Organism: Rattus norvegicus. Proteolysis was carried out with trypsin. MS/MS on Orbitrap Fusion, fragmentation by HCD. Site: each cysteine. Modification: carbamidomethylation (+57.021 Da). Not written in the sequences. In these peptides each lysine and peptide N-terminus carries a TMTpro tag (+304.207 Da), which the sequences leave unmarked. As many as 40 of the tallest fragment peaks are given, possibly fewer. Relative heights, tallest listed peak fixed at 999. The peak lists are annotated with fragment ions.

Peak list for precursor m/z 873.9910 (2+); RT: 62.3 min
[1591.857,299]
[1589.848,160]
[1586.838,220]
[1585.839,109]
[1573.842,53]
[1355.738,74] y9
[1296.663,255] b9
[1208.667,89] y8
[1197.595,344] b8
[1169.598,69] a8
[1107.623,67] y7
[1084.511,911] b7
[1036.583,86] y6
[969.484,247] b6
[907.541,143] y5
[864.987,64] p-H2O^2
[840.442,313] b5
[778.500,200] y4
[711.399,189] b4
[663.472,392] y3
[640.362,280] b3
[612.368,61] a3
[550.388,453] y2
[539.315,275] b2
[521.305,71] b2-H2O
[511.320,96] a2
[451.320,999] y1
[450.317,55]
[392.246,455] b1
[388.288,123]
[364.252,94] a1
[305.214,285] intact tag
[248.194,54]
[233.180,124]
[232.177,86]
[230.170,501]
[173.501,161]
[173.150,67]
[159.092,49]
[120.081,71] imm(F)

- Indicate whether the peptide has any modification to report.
  None.

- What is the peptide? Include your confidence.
  SFTAEEDIVK
Assignment confidence: 0.99

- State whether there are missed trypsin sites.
  No missed sites.

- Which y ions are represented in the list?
  y1, y2, y3, y4, y5, y6, y7, y8 and y9.

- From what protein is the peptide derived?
  AP-3 complex subunit beta (Ap3b2, A0ABK0LE23), residues 572 to 581.